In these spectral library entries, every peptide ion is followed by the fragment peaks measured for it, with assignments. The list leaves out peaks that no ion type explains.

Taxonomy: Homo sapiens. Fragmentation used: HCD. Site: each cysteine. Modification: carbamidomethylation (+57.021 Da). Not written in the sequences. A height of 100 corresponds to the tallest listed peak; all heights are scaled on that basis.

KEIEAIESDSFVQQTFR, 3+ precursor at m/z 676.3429
> 120.082 50.8 imm F,
> 175.120 12.3 y1+,
> 185.056 2.3 int. SD-H2O,
> 203.067 2.6 int. SD,
> 215.140 2.2 int. EI-CO,
> 228.135 2.1 int. VQ,
> 243.135 4.2 int. EI,
> 272.089 3.6 int. SDS-H2O,
> 290.101 4.1 int. SDS,
> 314.172 3.8 int. IEA,
> 322.188 16.3 y2+,
> 331.176 5.5 y5-H2O++,
> 371.229 7.7 b3+,
> 389.716 5.1 y6++,
> 423.237 25.1 y3+,
> 500.274 4.7 b4+,
> 533.287 4.0 y4-H2O+,
> 534.266 4.4 y4-NH3+,
> 542.770 4.3 b10-H2O++,
> 551.297 52.3 y4+,
> 571.311 14.6 b5+,
> 661.343 4.6 y5-H2O+,
> 662.334 16.1 y5-NH3+,
> 679.356 100.0 y5+,
> 684.396 32.5 b6+,
> 778.424 62.9 y6+,
> 813.441 19.3 b7+,
> 900.465 3.4 b8+,
> 1012.529 19.6 y8+,
> 1015.501 13.7 b9+,
> 1084.526 23.0 b10-H2O+,
> 1102.531 17.3 b10+,
> 1214.594 5.3 y10+,
> 1231.587 12.3 b11-H2O+,
> 1249.601 26.9 b11+
Confidence: 99%

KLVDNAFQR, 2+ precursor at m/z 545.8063
> 120.082 22.5 imm F,
> 158.093 5.1 y1-NH3+,
> 175.120 20.9 y1+,
> 224.177 9.1 b2-H2O+,
> 225.160 7.8 b2-NH3+,
> 230.078 1.8 int. DN,
> 242.188 7.5 b2+,
> 276.136 2.5 int. FQ,
> 286.152 5.0 y2-NH3+,
> 301.117 2.2 int. DNA,
> 303.178 2.6 y2+,
> 313.262 1.6 a3+,
> 323.245 5.0 b3-H2O+,
> 341.257 5.3 b3+,
> 433.218 1.9 y3-NH3+,
> 438.273 1.4 b4-H2O+,
> 450.248 6.7 y3+,
> 456.283 5.2 b4+,
> 521.284 11.8 y4+,
> 618.301 5.0 y5-NH3+,
> 635.330 69.8 y5+,
> 733.335 9.0 y6-NH3+,
> 750.356 44.1 y6+,
> 831.422 1.6 y7-H2O+,
> 832.401 5.2 y7-NH3+,
> 849.427 100.0 y7+,
> 962.511 50.2 y8+
Confidence: 99%

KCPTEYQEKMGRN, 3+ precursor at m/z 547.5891
> 101.071 29.0 imm Q,
> 102.055 17.2 imm E,
> 115.051 9.3 y1-H2O+,
> 133.043 11.1 imm C(cam),
> 136.076 100.0 imm Y,
> 181.097 14.6 int. PT-H2O,
> 199.108 3.6 int. PT,
> 271.123 8.8 b2-H2O+,
> 272.105 14.6 b2-NH3+,
> 289.133 27.9 b2+,
> 292.131 9.2 int. YQ,
> 303.165 6.9 y5++,
> 328.149 13.3 int. PTE,
> 367.684 8.6 y6++,
> 390.173 3.6 b6++,
> 422.710 3.5 y7-H2O++,
> 423.201 12.2 y7-NH3++,
> 469.225 6.6 b4-H2O+,
> 487.238 7.7 b4+,
> 488.180 3.5 int. CPTE,
> 491.214 7.7 int. PTEY,
> 513.249 10.4 y8++,
> 541.591 3.7 p-H2O+++,
> 599.247 19.5 b5-NH3+,
> 605.318 48.6 y5+,
> 616.276 46.8 b5+,
> 668.308 8.5 y11-NH3++,
> 676.816 37.3 y11++,
> 716.355 8.9 y6-H2O+,
> 734.360 76.9 y6+,
> 748.327 9.7 y12-NH3++,
> 756.838 7.6 y12++,
> 762.321 8.1 b6-NH3+,
> 779.339 26.7 b6+,
> 845.395 15.3 y7-NH3+,
> 862.416 30.5 y7+,
> 907.404 6.4 b7+,
> 1025.485 8.8 y8+
Confidence: 99%

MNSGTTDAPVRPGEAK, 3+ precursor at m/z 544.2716
> 129.104 9.6 y1-H2O+,
> 130.088 6.9 y1-NH3+,
> 147.113 13.2 y1+,
> 218.151 37.1 y2+,
> 229.065 14.1 b2-NH3+,
> 246.091 17.2 b2+,
> 427.250 10.9 y8++,
> 462.768 55.3 y9++,
> 501.271 10.6 y5+,
> 570.810 31.2 y11++,
> 649.847 15.5 y13++,
> 693.364 31.3 y14++,
> 741.373 12.3 y15-H2O++,
> 853.492 100.0 y8+,
> 924.526 46.7 y9+,
> 1039.552 27.0 y10+
Confidence: 99%